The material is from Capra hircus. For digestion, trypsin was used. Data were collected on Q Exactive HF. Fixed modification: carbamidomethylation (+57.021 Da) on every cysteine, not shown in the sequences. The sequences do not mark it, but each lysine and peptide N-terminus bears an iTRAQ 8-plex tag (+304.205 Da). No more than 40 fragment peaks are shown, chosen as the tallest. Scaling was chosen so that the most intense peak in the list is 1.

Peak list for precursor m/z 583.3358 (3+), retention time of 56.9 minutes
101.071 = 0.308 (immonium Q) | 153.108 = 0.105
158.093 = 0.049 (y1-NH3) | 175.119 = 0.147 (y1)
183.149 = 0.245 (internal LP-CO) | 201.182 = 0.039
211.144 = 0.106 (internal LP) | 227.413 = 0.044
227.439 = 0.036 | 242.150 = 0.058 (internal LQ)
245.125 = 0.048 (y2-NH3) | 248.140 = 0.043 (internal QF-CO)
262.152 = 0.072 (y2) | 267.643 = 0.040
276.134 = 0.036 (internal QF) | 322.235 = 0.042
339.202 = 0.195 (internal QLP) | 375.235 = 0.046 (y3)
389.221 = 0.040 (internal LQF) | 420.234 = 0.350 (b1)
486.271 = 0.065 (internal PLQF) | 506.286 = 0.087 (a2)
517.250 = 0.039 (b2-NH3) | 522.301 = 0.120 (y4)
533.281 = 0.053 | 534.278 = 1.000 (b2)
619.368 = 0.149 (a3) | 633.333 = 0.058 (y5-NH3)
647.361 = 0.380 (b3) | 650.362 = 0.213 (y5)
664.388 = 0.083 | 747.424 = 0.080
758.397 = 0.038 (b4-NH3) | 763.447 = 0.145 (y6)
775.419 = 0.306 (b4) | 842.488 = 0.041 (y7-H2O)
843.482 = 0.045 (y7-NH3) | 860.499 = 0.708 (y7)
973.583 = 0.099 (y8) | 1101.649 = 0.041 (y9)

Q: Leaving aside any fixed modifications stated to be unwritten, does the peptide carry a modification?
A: No.

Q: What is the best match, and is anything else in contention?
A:
1) DNLQLPLQFLSR (secure)

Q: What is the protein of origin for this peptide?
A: NPC intracellular cholesterol transporter 1 (NPC1, A0A452FI23), residues 100 to 111 (shared; other genes: 7).

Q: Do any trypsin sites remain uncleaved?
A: No site was missed.

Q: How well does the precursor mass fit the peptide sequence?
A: Theory gives m/z 583.3385; the error is then -4.5 ppm.

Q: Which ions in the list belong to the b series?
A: b1, b2, b3 and b4.